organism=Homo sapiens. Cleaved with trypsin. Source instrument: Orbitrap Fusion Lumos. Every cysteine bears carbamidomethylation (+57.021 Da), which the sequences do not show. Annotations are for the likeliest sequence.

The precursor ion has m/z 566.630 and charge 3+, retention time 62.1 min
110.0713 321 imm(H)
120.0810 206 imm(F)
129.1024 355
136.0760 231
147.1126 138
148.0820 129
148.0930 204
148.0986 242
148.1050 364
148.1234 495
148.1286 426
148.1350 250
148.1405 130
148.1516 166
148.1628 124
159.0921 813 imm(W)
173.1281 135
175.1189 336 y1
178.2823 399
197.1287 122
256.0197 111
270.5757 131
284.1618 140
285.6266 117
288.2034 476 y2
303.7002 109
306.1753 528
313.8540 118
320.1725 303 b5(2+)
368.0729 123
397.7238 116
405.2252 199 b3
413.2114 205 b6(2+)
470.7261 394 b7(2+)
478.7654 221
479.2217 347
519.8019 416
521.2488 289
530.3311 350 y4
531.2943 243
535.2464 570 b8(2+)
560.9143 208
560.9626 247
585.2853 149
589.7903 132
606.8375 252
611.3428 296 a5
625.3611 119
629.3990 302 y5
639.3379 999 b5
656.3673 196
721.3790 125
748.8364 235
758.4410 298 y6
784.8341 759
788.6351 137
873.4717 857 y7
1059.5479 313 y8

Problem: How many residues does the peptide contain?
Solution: Peptide length = 13 residues.

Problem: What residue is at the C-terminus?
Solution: Arginine, written R.

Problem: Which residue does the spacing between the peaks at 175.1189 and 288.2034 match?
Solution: Delta = 113.0845; match: leucine or isoleucine (L/I) (residue mass 113.0841).

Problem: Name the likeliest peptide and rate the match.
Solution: TRFPHWDEVLELR - firm, 99%

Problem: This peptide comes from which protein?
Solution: RasGAP-activating-like protein 1 (RASAL1, O95294), residues 175 to 187.